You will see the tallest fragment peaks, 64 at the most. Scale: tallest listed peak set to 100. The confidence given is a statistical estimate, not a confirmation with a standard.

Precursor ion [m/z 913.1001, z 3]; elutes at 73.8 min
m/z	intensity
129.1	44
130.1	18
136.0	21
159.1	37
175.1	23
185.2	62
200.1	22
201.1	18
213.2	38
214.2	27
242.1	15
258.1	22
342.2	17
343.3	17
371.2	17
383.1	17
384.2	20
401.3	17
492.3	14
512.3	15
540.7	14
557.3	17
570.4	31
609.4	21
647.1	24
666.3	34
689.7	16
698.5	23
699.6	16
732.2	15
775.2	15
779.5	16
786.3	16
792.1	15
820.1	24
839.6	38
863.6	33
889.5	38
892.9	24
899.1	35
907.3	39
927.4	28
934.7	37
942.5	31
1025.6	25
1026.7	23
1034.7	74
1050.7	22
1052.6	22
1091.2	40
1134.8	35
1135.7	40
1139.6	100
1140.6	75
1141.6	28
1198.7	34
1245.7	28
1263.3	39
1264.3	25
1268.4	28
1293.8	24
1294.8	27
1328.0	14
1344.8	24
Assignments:
mz,ion
175.1,y1+ +R
512.3,y4+ +HLS
609.4,y5+ +P
666.3,y6+ +G
1139.6,y10+
570.4,y10++
863.6,y15++
899.1,y16++ +A
934.7,y17++ +A
1034.7,y19++ +AE
1091.2,y20++ +L
1134.8,y21++ +S
1198.7,y22++ +Q
1263.3,y23++ +E
213.2,b2+ +VL
342.2,b3+ +E
557.3,b5+ +QS
371.2,b7++ +LA
839.6,b16-H2O++
185.2,a2+
1025.6,y19-H2O++ or y9-NH3+
907.3,prec-H2O+++
159.1,imm(W)
1140.6,y10+ iso1
Candidate peptides: {"VLEQSLAEAAEEAQEPSCWGPHLSR": "very high, 99%"}
Mods: none
Chemical formula: C117H181N33O41S
Calculated mass: 2736.2813 Da
Precursor error: -1.0 ppm
Bond coverage: 14 of 24
Source protein: ATP-dependent DNA helicase Q4 (Recql4, Q75NR7)

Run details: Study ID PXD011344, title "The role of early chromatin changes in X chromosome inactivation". Derived from Mus musculus. Recorded for this sample: strain: TX1072 female embryonic stem cell line or derived clone; material: embryonic stem cell nuclear extract; extract: anti-FLAG immunoprecipitation, on-bead digest. Digestion was done with trypsin. The instrument in this experiment was Orbitrap Fusion; ions were fragmented by HCD. Fragment tolerance: 0.5 m/z.